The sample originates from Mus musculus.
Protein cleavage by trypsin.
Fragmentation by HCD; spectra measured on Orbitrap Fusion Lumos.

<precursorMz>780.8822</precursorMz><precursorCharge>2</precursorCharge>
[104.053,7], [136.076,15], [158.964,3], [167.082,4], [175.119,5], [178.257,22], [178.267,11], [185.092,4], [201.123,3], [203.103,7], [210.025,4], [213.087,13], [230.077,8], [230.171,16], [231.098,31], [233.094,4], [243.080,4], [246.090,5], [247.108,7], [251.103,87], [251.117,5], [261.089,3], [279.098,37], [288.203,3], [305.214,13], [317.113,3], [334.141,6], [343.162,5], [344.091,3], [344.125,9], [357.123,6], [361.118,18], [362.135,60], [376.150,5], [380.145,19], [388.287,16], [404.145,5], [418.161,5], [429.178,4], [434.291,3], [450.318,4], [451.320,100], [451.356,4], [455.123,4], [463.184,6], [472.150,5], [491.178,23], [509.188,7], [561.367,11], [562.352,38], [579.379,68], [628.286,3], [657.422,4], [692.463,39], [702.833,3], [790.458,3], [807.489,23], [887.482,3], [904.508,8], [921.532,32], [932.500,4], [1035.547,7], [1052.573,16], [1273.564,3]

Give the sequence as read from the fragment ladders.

The precursor appears at m/z 780.8822 with charge 2+; its neutral mass is 1559.750 Da.

y-ion series, C-terminus onward, starting at 19.018 (water plus a proton):
y1 451.320: +432.302 = K(+304.21)
y2 579.379: +128.059 = Q
y3 692.463: +113.084 = L/I
y4 807.489: +115.026 = D
y5 921.532: +114.043 = N
y6 1052.573: +131.041 = M
Delta (MH+ - last y): 508.18 = a gap of unknown composition

The b ions, taken from the N-terminus, build up from a proton (1.007):
b2 279.098: +278.091 = a gap consistent with D + Y, or F + M, or M + M(+15.99)
b3 380.145: +101.047 = T
b4 509.188: +129.043 = E

Result: <gap 278.091>TEMNDLQK[TMTpro], incomplete where a mass is shown. L is written for L/I.

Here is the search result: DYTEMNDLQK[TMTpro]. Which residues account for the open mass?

278.091: DY, 278.090 by calculation
Total: 1559.746 Da calculated, 1559.750 Da from the precursor.

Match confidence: 99%
Labelled peaks:
m/z 104.053: M immonium
m/z 136.076: Y immonium
m/z 203.103: internal-TE-CO
m/z 213.087: internal-TE-H2O
m/z 230.077: internal-ND
m/z 231.098: internal-TE
m/z 246.090: internal-MN
m/z 251.103: a2
m/z 261.089: b2-H2O
m/z 279.098: b2
m/z 305.214: whole tag
m/z 343.162: internal-NDL
m/z 361.118: internal-MND
m/z 362.135: b3-H2O
m/z 380.145: b3
m/z 434.291: y1-NH3
m/z 451.320: y1
m/z 491.178: b4-H2O
m/z 509.188: b4
m/z 561.367: y2-H2O
m/z 562.352: y2-NH3
m/z 579.379: y2
m/z 692.463: y3
m/z 790.458: y4-NH3
m/z 807.489: y4
m/z 904.508: y5-NH3
m/z 921.532: y5
m/z 1035.547: y6-NH3
m/z 1052.573: y6